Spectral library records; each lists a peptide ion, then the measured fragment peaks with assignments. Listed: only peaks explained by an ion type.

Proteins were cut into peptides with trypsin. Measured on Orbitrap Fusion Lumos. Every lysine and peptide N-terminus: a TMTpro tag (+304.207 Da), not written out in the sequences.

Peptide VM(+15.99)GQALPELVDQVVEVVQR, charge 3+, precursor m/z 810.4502
175.119   13% [y(1)], 186.087   7% [internal-GQ], 199.107   12% [internal-PE-CO], 213.159   3% [internal-LV], 227.102   50% [internal-PE],
229.117   3% [internal-VE], 244.093   5% [internal-DQ], 286.151   5% [y(2)-NH3], 303.177   12% [y(2)], 313.186   30% [internal-QAL],
333.121   6% [internal-M(+15.99)GQ], 340.186   47% [internal-LPE], 343.161   8% [internal-VDQ], 402.245   17% [y(3)], 404.282   28% [b(1)],
439.253   14% [internal-PELV], 442.230   5% [internal-VDQV], 501.314   21% [y(4)], 551.318   36% [b(2)], 554.281   16% [internal-PELVD],
608.338   11% [b(3)], 630.356   27% [y(5)], 672.402   10% [b(4)-CH4SO], 682.339   10% [internal-PELVDQ], 708.405   4% [a(4)],
729.425   60% [y(6)], 736.395   29% [b(4)], 743.435   22% [b(5)-CH4SO], 779.439   9% [a(5)], 807.434   95% [b(5)],
828.490   29% [y(7)], 856.519   22% [b(6)-CH4SO], 892.524   12% [a(6)], 903.494   3% [b(6)-NH3], 920.518   100% [b(6)],
939.526   10% [y(8)-NH3], 956.551   26% [y(8)], 1071.578   54% [y(9)], 1082.614   3% [b(8)-CH4SO], 1146.609   10% [b(8)],
1170.645   29% [y(10)], 1259.702   4% [b(9)], 1283.732   12% [y(11)], 1412.773   6% [y(12)], 1509.824   46% [y(13)],
1510.826   54% [y(13) M+1]
Certainty: 99%